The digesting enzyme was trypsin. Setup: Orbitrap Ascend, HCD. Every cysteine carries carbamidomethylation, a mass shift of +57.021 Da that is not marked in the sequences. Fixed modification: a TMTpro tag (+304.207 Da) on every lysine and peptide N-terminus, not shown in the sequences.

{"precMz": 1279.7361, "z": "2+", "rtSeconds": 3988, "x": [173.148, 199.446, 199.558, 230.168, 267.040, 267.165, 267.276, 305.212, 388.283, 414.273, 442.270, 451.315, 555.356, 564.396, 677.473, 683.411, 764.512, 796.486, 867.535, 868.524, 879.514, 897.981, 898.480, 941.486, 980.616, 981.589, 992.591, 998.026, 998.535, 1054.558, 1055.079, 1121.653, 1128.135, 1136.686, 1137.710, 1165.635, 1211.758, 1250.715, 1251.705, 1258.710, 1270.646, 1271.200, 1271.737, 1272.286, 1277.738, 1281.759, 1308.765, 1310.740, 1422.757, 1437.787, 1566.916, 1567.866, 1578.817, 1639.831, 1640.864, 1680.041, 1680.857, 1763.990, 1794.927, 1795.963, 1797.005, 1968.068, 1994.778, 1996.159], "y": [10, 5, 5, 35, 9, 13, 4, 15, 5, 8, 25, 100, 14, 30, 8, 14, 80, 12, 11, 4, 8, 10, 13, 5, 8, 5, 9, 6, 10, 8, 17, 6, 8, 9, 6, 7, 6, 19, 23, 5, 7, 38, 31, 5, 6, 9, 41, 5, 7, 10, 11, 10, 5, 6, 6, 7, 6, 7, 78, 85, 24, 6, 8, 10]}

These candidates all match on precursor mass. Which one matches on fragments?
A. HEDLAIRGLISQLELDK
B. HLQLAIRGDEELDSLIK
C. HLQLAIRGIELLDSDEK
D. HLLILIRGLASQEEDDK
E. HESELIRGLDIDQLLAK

Answer B: HLQLAIRGDEELDSLIK. Matched b and y ion counts: 2 for A, 17 for B, 8 for C, 3 for D and 3 for E.

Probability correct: 99%
Matched peaks: [(451.315, "y1 +K"), (564.396, "y2 +I"), (677.473, "y3 +L"), (764.512, "y4 +S"), (1121.653, "y7 +ELD"), (1250.715, "y8 +E"), (1422.757, "y10 +GD"), (442.270, "b1 +H"), (555.356, "b2 +L"), (683.411, "b3 +Q"), (796.486, "b4 +L"), (867.535, "b5 +A"), (980.616, "b6 +I"), (1308.765, "b9 +RGD"), (1437.787, "b10 +E"), (1794.927, "b13 +ELD"), (897.981, "b13 2+"), (941.486, "b14 2+ +S"), (998.026, "b15 2+ +L"), (1054.558, "b16 2+ +I"), (414.273, "a1"), (1271.200, "precursor-NH3 2+"), (305.212, "intact tag"), (898.480, "b13 2+ iso1"), (998.535, "b15 2+ iso1")]